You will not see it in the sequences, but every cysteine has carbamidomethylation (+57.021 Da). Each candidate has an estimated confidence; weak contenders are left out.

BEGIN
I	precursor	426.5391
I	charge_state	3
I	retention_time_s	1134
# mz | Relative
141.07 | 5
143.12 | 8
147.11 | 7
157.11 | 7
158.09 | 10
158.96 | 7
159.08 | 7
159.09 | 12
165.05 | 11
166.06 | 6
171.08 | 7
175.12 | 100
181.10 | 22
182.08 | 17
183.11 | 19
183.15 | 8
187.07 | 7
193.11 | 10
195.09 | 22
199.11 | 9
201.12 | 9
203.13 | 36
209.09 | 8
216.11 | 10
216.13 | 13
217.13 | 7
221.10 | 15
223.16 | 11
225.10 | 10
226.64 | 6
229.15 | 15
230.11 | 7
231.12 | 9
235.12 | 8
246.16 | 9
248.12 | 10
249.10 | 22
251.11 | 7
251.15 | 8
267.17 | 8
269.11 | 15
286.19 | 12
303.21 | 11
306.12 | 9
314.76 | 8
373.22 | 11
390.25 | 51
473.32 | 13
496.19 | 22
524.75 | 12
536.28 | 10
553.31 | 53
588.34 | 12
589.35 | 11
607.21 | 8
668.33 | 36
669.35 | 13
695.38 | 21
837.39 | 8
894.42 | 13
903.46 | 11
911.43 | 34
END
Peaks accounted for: {"y1 +R": 175.12, "y2 +K": 303.21, "y3 +S": 390.25, "y4 +Y": 553.31, "y5 +D": 668.33, "y8^2 +HGW": 524.75, "b2 +TQ": 230.11, "y1-H2O": 157.11, "y1-NH3": 158.09, "y2-NH3": 286.19, "y3-NH3": 373.22, "y4-NH3": 536.28, "y6-NH3": 837.39, "int. HG": 195.09, "int. SK": 216.13, "int. HGWD": 496.19, "W immonium": 159.09}
Interpretation: TQHGWDYSKR - almost certain
Modified residues: none; Elemental formula: C56H80N18O17; Calculated mass: 1276.5949 Da; Precursor mass error: +0.5 ppm; Intensity explained: 43%; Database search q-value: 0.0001; Species: Madurella mycetomatis; Neutral mass: 1276.595 Da

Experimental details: Biological source: Madurella mycetomatis. Recorded for this sample: strain: MM55; material: mycelia; treatment: iron limitation; time: 7 days; medium: iron-deplete yeast nitrogen base with glucose and glutamine, pH 6.5; extract: SDS lysate, FASP tryptic digest. Peptides were generated by digestion with trypsin. Fragmentation: HCD; instrument: Q Exactive.